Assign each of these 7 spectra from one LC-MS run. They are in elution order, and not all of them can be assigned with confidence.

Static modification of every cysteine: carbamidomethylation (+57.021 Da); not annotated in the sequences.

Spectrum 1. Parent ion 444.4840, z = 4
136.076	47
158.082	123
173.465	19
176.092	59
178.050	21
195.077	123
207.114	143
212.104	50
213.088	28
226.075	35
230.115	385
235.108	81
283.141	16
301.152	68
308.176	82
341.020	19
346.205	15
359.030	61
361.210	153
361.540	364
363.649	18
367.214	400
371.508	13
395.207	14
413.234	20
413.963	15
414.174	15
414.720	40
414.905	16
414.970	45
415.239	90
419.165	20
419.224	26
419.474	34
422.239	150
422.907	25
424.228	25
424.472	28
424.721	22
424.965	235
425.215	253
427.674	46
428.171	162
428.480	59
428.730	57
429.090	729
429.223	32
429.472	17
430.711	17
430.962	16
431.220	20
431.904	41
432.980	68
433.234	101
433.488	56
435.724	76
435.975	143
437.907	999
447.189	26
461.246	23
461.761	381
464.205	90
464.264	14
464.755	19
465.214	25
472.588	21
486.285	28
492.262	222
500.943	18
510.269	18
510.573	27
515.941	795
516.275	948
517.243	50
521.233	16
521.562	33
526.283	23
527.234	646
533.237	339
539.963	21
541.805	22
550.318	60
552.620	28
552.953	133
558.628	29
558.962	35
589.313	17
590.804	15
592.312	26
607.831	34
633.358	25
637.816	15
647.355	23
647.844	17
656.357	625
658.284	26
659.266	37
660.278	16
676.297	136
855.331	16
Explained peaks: 422.239 = y8(2+), 486.285 = y9(2+) +K, 550.318 = y10(2+) +Q, 367.214 = y10(3+), 607.831 = y11(2+) +D, 656.357 = y12(2+) +P, 437.907 = y12(3+), 492.262 = y13(3+) +Y, 515.941 = y14(3+) +A, 558.628 = y15(3+) +Q, 419.224 = y15(4+), 230.115 = b2 +TQ, 301.152 = b3 +A, 676.297 = b6 +YPD, 413.234 = y8-H2O(2+), 541.805 = y10-NH3(2+), 647.355 = y12-H2O(2+), 647.844 = y12-NH3(2+), 212.104 = b2-H2O, 213.088 = b2-NH3, 283.141 = b3-H2O, 447.189 = b4-NH3, 658.284 = b6-H2O, 659.266 = b6-NH3, 592.312 = precursor(3+), 136.076 = immonium Y, 419.474 = y15(4+) isotope, 516.275 = y14(3+) isotope, 558.962 = y15(3+) isotope
Leading candidate: TQAYPDQKPGTS[Formyl]GLRK (prob. 45%); or TQAYPDQKPGT[Formyl]SGLRK (prob. 40%); or something else (prob. 15%)
Same sequence; the site is what is uncertain.
Precursor neutral mass: 1773.907 Da

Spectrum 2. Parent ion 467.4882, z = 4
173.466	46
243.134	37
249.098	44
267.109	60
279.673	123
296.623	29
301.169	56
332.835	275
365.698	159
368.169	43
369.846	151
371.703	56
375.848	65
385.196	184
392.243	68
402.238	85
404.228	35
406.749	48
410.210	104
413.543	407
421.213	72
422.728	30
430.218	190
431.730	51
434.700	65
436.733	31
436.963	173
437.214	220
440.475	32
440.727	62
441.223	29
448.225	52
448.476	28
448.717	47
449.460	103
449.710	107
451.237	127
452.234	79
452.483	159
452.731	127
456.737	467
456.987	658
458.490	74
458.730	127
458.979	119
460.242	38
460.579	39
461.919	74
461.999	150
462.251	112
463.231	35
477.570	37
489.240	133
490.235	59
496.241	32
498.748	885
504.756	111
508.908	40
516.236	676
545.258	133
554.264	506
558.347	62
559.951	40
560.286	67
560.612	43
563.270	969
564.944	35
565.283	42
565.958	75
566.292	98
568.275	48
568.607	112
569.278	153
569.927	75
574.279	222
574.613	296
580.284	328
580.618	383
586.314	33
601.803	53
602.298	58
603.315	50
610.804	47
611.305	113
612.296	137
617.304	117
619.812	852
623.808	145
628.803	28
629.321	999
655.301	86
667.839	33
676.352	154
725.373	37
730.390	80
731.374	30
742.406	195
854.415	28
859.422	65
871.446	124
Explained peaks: 402.238 = y4, 279.673 = y5(2+) +R, 730.390 = y7 +GD, 365.698 = y7(2+), 859.422 = y8 +E, 430.218 = y8(2+), 498.748 = y9(2+) +H, 332.835 = y9(3+), 563.270 = y10(2+) +E, 375.848 = y10(3+), 619.812 = y11(2+) +I, 413.543 = y11(3+), 676.352 = y12(2+) +I, 451.237 = y12(3+), 565.958 = y15(3+) +RGM, 385.196 = b3 +[Carbamyl]-QRG, 516.236 = b4 +M, 629.321 = b5 +I, 742.406 = b6 +I, 371.703 = b6(2+), 871.446 = b7 +E, 504.756 = b8(2+) +H, 569.278 = b9(2+) +E, 655.301 = b11(2+) +GD, 489.240 = b12(3+) +R, 574.279 = b15(3+) +PAS, 421.213 = y8-H2O(2+), 490.235 = y9-NH3(2+), 554.264 = y10-H2O(2+), 610.804 = y11-H2O(2+), 667.839 = y12-NH3(2+), 368.169 = b3-NH3, 611.305 = b5-H2O, 612.296 = b5-NH3, 725.373 = b6-NH3, 854.415 = b7-NH3, 496.241 = b8-NH3(2+), 463.231 = precursor-NH3(4+), 243.134 = internal IE, 249.098 = internal EH-H2O, 267.109 = internal EH, 566.292 = y15(3+) isotope, 574.613 = b15(3+) isotope
Leading candidate: [Carbamyl]-QRGMIIEHEGDRPASK (prob. 65%); or something else (prob. 35%)
Precursor neutral mass: 1865.924 Da

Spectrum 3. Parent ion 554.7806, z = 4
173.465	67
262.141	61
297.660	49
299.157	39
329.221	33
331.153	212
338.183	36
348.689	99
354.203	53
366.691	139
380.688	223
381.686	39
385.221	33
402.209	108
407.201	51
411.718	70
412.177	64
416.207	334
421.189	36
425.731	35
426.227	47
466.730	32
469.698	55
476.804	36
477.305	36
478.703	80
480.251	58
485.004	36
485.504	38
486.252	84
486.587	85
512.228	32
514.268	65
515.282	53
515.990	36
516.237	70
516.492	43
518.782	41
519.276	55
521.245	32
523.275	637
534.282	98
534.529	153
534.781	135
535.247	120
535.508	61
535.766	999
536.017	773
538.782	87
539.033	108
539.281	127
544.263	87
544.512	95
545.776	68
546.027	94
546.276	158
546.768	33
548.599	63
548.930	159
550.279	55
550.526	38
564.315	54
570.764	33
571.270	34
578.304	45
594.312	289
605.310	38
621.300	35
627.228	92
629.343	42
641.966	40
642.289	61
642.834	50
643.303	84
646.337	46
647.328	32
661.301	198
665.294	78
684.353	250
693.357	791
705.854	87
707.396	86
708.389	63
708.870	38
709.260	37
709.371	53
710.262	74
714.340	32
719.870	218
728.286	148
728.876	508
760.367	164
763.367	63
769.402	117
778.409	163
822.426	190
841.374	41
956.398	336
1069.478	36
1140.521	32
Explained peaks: 642.834 = y10(2+), 693.357 = y11(2+) +T, 728.876 = y12(2+) +A, 486.252 = y12(3+), 778.409 = y13(2+) +V, 519.276 = y13(3+), 385.221 = b3 +IRD, 514.268 = b4 +E, 661.301 = b5 +M[Oxidation], 331.153 = b5(2+), 760.367 = b6 +V, 380.688 = b6(2+), 416.207 = b7(2+) +A, 466.730 = b8(2+) +T, 535.247 = b13(3+), 684.353 = y11-H2O(2+), 719.870 = y12-H2O(2+), 769.402 = y13-H2O(2+), 407.201 = b7-H2O(2+), 538.782 = precursor-CH4SO(4+), 550.279 = precursor-H2O(4+), 550.526 = precursor-NH3(4+), 486.587 = y12(3+) isotope, 539.033 = precursor-CH4SO(4+) isotope, 539.281 = precursor-CH4SO(4+) 2nd isotope
Leading candidate: IRDEM[Oxidation]VATEQERT[Formyl]PLQQK (prob. 30%); or something else (prob. 70%)
Precursor neutral mass: 2215.093 Da

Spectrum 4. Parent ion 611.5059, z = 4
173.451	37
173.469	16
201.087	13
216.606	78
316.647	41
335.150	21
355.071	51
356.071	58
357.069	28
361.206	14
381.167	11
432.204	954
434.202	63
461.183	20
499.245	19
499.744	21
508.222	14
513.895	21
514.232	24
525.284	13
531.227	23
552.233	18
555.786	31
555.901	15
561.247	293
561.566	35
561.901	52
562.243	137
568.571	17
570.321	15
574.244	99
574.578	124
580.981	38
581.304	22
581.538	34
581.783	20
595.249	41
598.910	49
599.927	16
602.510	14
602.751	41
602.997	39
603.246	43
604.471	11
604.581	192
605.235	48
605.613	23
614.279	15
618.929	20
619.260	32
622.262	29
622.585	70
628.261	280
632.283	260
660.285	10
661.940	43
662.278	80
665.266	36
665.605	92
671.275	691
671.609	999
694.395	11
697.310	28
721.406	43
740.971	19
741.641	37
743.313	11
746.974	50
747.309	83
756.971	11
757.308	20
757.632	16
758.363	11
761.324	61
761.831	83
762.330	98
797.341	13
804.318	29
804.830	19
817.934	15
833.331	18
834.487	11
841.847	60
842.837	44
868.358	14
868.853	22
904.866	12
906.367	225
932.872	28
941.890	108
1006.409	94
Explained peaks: 335.150 = y2 +CR, 432.204 = y3 +P, 216.606 = y3(2+), 561.247 = y4 +E, 632.283 = y5 +A, 316.647 = y5(2+), 761.324 = y6 +E, 381.167 = y6(2+), 461.183 = y7(2+) +C, 746.974 = y18(3+), 697.310 = b12(2+), 761.831 = b13(2+) +E, 508.222 = b13(3+), 841.847 = b14(2+) +C, 561.566 = b14(3+), 906.367 = b15(2+) +E, 604.581 = b15(3+), 941.890 = b16(2+) +A, 628.261 = b16(3+), 1006.409 = b17(2+) +E, 671.275 = b17(3+), 756.971 = b19(3+) +PC, 614.279 = y5-H2O, 743.313 = y6-H2O, 833.331 = b14-NH3(2+), 932.872 = b16-H2O(2+), 201.087 = internal EA, 561.901 = b14(3+) isotope, 671.609 = b17(3+) isotope, 747.309 = y18(3+) isotope, 757.308 = b19(3+) isotope, 762.330 = b13(2+) isotope
Leading candidate: GFN[Deamidated]GIHCQHNINECEAEPCR (prob. 55%); or GFNGIHCQHN[Deamidated]INECEAEPCR (prob. 15%); or GFNGIHCQHNIN[Deamidated]ECEAEPCR (prob. 10%); or something else (prob. 20%)
Same sequence; the site is what is uncertain.
Precursor neutral mass: 2441.994 Da

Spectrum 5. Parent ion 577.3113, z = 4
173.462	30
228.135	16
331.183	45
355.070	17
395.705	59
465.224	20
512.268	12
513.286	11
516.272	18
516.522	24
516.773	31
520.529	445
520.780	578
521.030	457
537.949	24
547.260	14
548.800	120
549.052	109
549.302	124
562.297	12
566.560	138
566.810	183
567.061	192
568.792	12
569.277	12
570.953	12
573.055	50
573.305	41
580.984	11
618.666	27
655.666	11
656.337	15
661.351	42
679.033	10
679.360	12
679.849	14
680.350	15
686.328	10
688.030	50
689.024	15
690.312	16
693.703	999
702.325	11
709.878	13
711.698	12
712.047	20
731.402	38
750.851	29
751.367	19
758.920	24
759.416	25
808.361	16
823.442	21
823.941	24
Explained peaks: 331.183 = y5(2+), 395.705 = y6(2+) +E, 679.849 = y11(2+), 537.949 = y13(3+) +PR, 618.666 = y15(3+) +NK, 693.703 = y17(3+) +PQ, 520.529 = y17(4+), 731.402 = y18(3+) +L, 548.800 = y18(4+), 228.135 = b2 +[Carbamyl]-AL, 758.920 = b13(2+), 823.442 = b14(2+) +E, 549.302 = b14(3+), 513.286 = y4-NH3, 573.055 = precursor-NH3(4+), 520.780 = y17(4+) isotope, 521.030 = y17(4+) 2nd isotope, 549.052 = y18(4+) isotope, 573.305 = precursor-NH3(4+) isotope, 680.350 = y11(2+) isotope, 759.416 = b13(2+) isotope, 823.941 = b14(2+) isotope
Leading candidate: [Carbamyl]-ALPQNKPRPLTQEEMAQRR (prob. 35%); or something else (prob. 65%)
Precursor neutral mass: 2305.216 Da

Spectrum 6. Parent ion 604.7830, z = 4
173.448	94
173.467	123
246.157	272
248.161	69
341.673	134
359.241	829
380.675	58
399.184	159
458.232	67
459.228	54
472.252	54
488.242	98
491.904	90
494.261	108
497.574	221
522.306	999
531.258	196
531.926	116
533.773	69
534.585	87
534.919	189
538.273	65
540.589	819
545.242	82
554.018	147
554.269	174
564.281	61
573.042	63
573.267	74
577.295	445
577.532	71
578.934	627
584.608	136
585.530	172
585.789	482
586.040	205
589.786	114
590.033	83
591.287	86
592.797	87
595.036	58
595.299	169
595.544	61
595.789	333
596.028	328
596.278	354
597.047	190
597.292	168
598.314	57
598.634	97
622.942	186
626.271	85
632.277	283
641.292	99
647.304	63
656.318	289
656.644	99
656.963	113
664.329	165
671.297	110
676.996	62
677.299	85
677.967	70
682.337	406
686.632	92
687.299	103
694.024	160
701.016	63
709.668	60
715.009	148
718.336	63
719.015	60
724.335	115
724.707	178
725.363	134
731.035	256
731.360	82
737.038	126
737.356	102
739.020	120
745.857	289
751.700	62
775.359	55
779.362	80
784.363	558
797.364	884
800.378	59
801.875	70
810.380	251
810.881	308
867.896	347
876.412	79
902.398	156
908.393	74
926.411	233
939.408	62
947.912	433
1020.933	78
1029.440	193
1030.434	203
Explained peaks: 246.157 = y2 +AR, 359.241 = y3 +L, 522.306 = y4 +Y, 682.337 = y5 +C, 341.673 = y5(2+), 797.364 = y6 +D, 399.184 = y6(2+), 926.411 = y7 +E, 545.242 = y8(2+) +Y, 715.009 = y17(3+), 380.675 = b6(2+), 664.329 = b11(2+), 745.857 = b12(2+) +Y, 497.574 = b12(3+), 810.380 = b13(2+) +E, 540.589 = b13(3+), 867.896 = b14(2+) +D, 578.934 = b14(3+), 947.912 = b15(2+) +C, 632.277 = b15(3+), 1029.440 = b16(2+) +Y, 686.632 = b16(3+), 779.362 = y6-H2O, 908.393 = y7-H2O, 533.773 = b9-H2O(2+), 591.287 = b10-H2O(2+), 801.875 = b13-NH3(2+), 1020.933 = b16-NH3(2+), 810.881 = b13(2+) isotope
Leading candidate: CLDNTRKPVDQYEDCYLAR (prob. 99%)
PTMs: only the fixed ones
Calculated monoisotopic mass: 2415.0947 Da
Error: +3.4 ppm
Precursor neutral mass: 2415.103 Da

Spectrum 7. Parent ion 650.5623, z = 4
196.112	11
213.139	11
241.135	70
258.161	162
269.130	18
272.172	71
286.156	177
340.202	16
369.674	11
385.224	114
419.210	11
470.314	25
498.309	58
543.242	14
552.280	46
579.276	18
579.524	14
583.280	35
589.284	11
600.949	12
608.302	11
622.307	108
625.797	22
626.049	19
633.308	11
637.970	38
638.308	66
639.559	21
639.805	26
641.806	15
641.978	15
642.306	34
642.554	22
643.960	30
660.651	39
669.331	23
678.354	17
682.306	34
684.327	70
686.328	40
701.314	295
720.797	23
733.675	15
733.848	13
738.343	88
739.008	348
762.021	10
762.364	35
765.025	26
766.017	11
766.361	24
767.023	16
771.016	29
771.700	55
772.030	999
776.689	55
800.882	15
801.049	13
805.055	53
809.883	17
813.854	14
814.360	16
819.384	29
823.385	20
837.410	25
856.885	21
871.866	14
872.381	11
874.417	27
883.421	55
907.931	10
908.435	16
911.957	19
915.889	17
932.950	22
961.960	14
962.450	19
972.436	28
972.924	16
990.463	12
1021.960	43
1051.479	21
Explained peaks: 272.172 = y2 +PR, 669.331 = y12(2+), 733.848 = y13(2+) +E, 762.364 = y14(2+) +G, 600.949 = y16(3+) +NY, 643.960 = y17(3+) +E, 682.306 = y18(3+) +D, 1051.479 = y19(2+) +G, 701.314 = y19(3+), 739.008 = y20(3+) +I, 772.030 = y21(3+) +V, 579.276 = y21(4+), 805.055 = y22(3+) +V, 286.156 = b2 +WV, 385.224 = b3 +V, 498.309 = b4 +I, 972.436 = b17(2+), 733.675 = b20(3+) +AAL, 776.689 = b21(3+) +E, 258.161 = a2, 470.314 = a4, 579.524 = y21(4+) isotope
Leading candidate: WVVIGDENYGEGSS[Formyl]REHAALEPR (prob. 40%); or WVVIGDENYGEGS[Formyl]SREHAALEPR (prob. 40%); or something else (prob. 20%)
Same sequence; the site is what is uncertain.
Precursor neutral mass: 2598.220 Da

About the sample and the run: The material is from Mus musculus. Experimental condition: run type: fraction series; strain: C57BL/6; material: cerebellum; extract: synaptosome fraction; treatment: DSSO cross-linking; fraction: SCX fraction 19. The peptides come from proteins digested with trypsin. The peptide ions were fragmented by CID; the mass spectrometer was LTQ Orbitrap Elite.